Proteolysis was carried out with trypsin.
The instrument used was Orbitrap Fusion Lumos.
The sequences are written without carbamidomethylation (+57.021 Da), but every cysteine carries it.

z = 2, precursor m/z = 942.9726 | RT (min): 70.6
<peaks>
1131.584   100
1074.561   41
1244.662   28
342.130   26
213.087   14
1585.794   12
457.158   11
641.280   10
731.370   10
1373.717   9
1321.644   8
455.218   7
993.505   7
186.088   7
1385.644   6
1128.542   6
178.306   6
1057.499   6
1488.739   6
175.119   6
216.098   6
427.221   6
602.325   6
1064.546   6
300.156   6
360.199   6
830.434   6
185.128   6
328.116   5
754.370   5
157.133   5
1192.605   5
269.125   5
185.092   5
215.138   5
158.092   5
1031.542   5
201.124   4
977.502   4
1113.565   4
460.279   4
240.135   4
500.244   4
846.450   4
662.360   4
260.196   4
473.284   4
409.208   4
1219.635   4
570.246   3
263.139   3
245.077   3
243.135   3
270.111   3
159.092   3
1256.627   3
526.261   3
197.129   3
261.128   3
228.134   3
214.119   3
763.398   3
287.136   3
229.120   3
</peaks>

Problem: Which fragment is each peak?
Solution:
175.12 y1 +R
360.20 y3 +AN
473.28 y4 +L
602.33 y5 +E
731.37 y6 +E
830.43 y7 +V
977.50 y8 +F
1074.56 y9 +P
1131.58 y10 +G
1244.66 y11 +I
1373.72 y12 +E
1488.74 y13 +N[Deamidated]
1585.79 y14 +P
185.13 b2 +AL
300.16 b3 +D
641.28 b6 +PN[Deamidated]E
754.37 b7 +I
158.09 y1-NH3
1113.57 y10-H2O
157.13 a2
185.09 internal DP-CO
186.09 internal AN
201.12 internal LD-CO
213.09 internal DP
215.14 internal EI-CO
229.12 internal LD
243.14 internal EI
245.08 internal N[Deamidated]E
328.12 internal DPN[Deamidated]
342.13 internal PN[Deamidated]E
455.22 internal PN[Deamidated]EI
457.16 internal DPN[Deamidated]E

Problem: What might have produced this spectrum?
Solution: ALDPN[Deamidated]EIGPFVEELANR (confidence 0.99)

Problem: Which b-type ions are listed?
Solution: b2, b3, b6 and b7.